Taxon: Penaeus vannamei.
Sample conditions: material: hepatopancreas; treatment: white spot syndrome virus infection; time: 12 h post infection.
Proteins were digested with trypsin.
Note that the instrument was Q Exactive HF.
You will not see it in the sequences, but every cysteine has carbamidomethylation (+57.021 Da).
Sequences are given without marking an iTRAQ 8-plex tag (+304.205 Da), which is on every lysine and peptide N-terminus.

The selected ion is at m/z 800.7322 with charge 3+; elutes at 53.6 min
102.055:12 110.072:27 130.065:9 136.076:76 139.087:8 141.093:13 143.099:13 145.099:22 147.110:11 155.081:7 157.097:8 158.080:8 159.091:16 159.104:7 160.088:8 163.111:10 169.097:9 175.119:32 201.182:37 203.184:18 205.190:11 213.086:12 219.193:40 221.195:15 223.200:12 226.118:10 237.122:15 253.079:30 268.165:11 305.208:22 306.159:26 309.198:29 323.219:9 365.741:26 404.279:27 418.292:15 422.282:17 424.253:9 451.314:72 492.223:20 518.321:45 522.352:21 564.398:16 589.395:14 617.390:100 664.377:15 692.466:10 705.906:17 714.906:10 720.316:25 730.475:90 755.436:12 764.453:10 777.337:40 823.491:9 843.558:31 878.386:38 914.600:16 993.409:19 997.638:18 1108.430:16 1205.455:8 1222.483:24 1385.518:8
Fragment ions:
102.055  Imm-E
136.076  Imm-Y
155.081  int GP
175.119  y1
306.159  y2
404.279  b1
492.223  y4
518.321  b2
589.395  a3
617.390  b3
720.316  y6
730.475  b4
777.337  y7
843.558  b5
878.386  y8
914.600  b6
993.409  y9
997.638  b7-H2O
1108.430  y10
1205.455  y11-NH3
1222.483  y11
Shortlist:
* VNVIIATYNDDTGPMGEMR [99%]
Modifications: only the fixed ones; Molecular formula: C95[13C]7H166N27[15N]O34S2; Calculated mass: 2399.1768 Da; Cleavages seen: 15 of 18; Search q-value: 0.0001; Neutral mass: 2399.175 Da; Termini: one end was not made by the enzyme; Residues whose order the peaks leave open: T7-Y8, P14-M15, G16-E17